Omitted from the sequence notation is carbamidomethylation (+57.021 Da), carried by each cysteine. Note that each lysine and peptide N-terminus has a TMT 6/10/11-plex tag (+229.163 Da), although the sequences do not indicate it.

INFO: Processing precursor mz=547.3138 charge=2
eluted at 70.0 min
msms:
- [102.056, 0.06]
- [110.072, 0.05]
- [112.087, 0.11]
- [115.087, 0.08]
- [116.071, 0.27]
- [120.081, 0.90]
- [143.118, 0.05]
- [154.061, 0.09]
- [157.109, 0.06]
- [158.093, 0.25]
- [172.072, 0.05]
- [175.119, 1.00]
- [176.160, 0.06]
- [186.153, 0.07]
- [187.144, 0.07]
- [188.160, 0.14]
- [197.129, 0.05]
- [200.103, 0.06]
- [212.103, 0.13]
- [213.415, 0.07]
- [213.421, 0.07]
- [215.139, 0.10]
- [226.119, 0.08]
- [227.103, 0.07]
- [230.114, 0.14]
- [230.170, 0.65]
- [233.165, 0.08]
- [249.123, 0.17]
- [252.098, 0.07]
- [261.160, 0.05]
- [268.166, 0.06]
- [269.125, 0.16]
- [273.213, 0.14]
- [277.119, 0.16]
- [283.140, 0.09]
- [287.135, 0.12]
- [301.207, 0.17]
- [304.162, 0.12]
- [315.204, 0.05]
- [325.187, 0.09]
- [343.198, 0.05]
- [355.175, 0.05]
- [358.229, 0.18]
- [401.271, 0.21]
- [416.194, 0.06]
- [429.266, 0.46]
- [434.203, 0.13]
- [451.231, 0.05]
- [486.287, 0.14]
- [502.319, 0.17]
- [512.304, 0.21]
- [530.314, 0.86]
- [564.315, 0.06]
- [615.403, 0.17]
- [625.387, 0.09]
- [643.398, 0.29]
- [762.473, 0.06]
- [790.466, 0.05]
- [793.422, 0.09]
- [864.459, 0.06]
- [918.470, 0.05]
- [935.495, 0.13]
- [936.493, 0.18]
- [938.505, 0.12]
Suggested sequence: AGATLFER, probability 0.99
Elemental formula: C46[13C]4H81N12[15N]O14
Theoretical neutral mass: 1092.6130 Da
Precursor mass error: -0.0 ppm
Matched intensity: 75%
Cleavages seen: 7 of 7
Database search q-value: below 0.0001
Source protein: 26S proteasome non-ATPase regulatory subunit 11 (Rpn6, Q7KLV9)
Location: 2-9
Species: Drosophila melanogaster
Measured neutral mass: 1092.613 Da
Peak identities: 102.06 imm(E), 112.09 imm(R-NH3), 120.08 imm(F), 157.11 y1-H2O, 158.09 y1-NH3, 175.12 y1, 187.14 int. TL-CO, 197.13 int. TL-H2O, 212.10 int. GAT-H2O, 215.14 int. TL, 230.11 int. GAT, 230.17 tag ion, 233.17 int. LF-CO, 249.12 int. FE-CO, 261.16 int. LF, 273.21 a1, 277.12 int. FE, 287.14 y2-NH3, 301.21 b1, 304.16 y2, 343.20 int. GATL, 358.23 b2, 401.27 a3, 429.27 b3, 434.20 y3-NH3, 451.23 y3, 502.32 a4, 512.30 b4-H2O, 530.31 b4, 564.32 y4, 615.40 a5, 625.39 b5-H2O, 643.40 b5, 762.47 a6, 790.47 b6, 793.42 y7

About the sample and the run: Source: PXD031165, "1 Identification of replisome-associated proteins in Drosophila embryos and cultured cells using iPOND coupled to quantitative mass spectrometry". The sample was prepared from Drosophila melanogaster. Sample conditions: material: whole embryos; time: 3-5 h after egg laying (post-MZT); extract: iPOND streptavidin pull-down of EdU-labelled nascent chromatin; multiplexed conditions: EdU pulse and thymidine chase replicates. The proteins had been digested by trypsin. Fragmentation type: HCD.